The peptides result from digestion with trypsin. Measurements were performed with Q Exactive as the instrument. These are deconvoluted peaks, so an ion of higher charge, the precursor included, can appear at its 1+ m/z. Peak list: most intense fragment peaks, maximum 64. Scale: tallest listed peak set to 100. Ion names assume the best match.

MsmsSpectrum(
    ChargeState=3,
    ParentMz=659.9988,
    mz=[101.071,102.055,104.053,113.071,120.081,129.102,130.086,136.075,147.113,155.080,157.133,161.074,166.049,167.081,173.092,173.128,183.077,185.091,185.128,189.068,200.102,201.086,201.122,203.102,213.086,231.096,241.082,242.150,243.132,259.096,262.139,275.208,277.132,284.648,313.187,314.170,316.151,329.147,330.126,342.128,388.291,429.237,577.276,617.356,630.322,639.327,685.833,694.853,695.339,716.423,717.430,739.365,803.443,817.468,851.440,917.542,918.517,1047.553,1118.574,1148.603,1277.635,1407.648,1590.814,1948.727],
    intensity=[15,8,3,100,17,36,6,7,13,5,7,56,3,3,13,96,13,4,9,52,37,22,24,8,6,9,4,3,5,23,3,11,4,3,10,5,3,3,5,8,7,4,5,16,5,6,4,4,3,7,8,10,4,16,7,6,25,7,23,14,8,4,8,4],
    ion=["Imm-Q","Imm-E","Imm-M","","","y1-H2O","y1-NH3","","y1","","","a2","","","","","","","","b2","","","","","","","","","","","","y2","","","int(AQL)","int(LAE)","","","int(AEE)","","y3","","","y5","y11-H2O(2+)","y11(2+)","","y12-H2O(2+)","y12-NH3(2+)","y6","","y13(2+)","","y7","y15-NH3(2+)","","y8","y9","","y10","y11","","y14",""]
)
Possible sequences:
1) GMAQLAEETETTVNDIKK (firm)
Mods: none
Elemental formula: C82H140N22O32S
Calculated mass: 1976.9725 Da
Bonds covered: 13 of 17
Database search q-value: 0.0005
Measured neutral mass: 1976.975 Da
Order not fixed by the main ion series: G1-M2, A3-Q4, A6-E7, N14-D15